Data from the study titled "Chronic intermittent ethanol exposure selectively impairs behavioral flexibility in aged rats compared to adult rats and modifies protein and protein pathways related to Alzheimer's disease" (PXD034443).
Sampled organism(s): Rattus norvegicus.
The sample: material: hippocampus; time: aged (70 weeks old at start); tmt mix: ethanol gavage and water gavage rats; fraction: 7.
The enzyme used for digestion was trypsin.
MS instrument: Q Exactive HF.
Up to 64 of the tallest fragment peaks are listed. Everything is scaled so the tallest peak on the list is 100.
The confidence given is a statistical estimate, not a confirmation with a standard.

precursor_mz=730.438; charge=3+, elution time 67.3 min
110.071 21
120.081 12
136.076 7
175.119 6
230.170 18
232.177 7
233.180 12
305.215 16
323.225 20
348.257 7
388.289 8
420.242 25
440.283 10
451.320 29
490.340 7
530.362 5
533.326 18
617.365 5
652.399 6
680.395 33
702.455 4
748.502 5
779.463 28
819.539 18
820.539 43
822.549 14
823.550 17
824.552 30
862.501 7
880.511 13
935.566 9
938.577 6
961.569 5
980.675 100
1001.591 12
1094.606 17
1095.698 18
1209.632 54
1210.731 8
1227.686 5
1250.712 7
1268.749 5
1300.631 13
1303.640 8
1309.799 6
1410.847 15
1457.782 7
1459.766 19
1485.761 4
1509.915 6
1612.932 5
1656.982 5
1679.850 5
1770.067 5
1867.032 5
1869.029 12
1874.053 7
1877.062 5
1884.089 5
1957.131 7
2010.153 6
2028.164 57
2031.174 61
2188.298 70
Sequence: [TMTpro]-DLFVTVDDPK[TMTpro]K[TMTpro]
Certainty: high
Modified residues: a TMTpro tag on the N-terminus, a TMTpro tag on K10 and a TMTpro tag on K11
Formula: C82[13C]21H168N16[15N]6O28
Matched intensity: 41%
Bond coverage: 9 of 10
Source protein: Sorting nexin-30 (Snx30, A0A0G2JUF2)
Location: 90-100
Protein's organism: Rattus norvegicus
Neutral mass: 2188.292 Da
Order not fixed by the main ion series: P9-K10
Fragment annotation: 980.675 is y3 | 1209.632 is b8 | 680.395 is b3 | 451.320 is y1 | 779.463 is b4 | 420.242 is b1 | 1095.698 is y4 | 533.326 is b2 | 1094.606 is b7 | 305.215 is tag ion | 1410.847 is y7 | 880.511 is b5 | 120.081 is Imm-F | 1210.731 is y5 | 862.501 is b5-H2O | 1309.799 is y6 | 1509.915 is y8 | 652.399 is a3 | 1656.982 is y9 | 961.569 is b6-H2O | 1770.067 is y10